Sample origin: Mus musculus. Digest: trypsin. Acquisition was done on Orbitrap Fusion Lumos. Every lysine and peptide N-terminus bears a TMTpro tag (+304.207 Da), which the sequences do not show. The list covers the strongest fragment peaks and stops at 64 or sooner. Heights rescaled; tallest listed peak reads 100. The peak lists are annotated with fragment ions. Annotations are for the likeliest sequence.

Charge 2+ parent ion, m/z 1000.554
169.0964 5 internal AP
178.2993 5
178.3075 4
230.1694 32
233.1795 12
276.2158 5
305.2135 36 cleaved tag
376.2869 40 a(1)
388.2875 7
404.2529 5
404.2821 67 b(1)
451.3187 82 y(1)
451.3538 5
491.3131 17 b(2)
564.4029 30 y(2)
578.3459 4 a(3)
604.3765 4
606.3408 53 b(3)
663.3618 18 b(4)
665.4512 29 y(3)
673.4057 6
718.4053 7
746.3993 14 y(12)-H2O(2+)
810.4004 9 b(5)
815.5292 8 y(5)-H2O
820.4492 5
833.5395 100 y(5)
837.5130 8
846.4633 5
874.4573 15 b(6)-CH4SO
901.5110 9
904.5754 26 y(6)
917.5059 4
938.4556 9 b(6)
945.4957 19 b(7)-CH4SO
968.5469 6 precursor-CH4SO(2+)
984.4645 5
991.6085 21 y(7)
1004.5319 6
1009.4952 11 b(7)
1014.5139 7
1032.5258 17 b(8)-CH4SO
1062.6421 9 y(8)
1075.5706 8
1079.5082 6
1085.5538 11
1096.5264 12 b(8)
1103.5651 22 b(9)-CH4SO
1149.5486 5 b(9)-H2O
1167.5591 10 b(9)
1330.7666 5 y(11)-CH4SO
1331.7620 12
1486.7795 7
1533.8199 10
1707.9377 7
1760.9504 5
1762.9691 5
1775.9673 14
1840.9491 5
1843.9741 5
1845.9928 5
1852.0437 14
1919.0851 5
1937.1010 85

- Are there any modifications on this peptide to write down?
  Affirmative: oxidation on M5.

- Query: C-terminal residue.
  K = lysine.

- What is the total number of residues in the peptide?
  A total of 14 residues.

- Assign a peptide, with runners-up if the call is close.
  {"VSDGM[Oxidation]QASAPATLK": "99%"}

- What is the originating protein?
  Chondroitin sulfate proteoglycan 4 (Cspg4, Q8VHY0), residues 643 to 656.

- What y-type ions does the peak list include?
  y1, y2, y3, y5, y6, y7 and y8.